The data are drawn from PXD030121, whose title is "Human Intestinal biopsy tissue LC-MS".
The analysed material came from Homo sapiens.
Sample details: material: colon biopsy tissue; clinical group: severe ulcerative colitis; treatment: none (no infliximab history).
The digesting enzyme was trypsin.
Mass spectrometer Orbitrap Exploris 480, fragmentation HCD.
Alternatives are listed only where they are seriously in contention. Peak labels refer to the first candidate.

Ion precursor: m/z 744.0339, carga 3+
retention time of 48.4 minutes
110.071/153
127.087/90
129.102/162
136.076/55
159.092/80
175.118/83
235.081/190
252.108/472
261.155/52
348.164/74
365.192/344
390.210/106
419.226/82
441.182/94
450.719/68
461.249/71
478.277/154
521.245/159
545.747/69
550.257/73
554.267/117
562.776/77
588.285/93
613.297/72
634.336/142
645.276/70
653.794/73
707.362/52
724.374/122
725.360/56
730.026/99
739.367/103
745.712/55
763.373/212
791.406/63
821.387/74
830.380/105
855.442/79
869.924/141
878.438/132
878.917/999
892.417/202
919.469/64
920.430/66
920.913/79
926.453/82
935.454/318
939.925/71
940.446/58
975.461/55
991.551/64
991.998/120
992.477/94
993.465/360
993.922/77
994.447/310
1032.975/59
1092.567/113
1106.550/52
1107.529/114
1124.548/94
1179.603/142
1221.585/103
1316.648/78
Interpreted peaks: y(1) 175.118; y(4) 390.210; y(5) 521.245; y(6) 634.336; y(7) 763.373; y(8) 892.417; y(9) 993.465; y(10) 1106.550; y(11) 1221.585; y(13)^2+ 725.360; b(6) 724.374; b(10) 1124.548; b(10)^2+ 562.776; b(15)^2+ 855.442; y(9)-H2O 975.461; b(2)-NH3^2+ 127.087; b(8)-NH3 821.387; b(9)-NH3 992.477; b(10)-NH3 1107.529; b(10)-NH3^2+ 554.267
Rank 1: IRDPNQGGK[Carbamyl]DITEEIMSGAR
P(correct): 90%
Other contenders: none found
Elemental formula: C90H152N30O34S
Matched intensity: 29%
Bonds covered: 11 of 19
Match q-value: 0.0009
Organism: Homo sapiens
Measured neutral mass: 2229.080 Da
Residues the ladder does not order: I1-Q6, G8-K9, S17-A19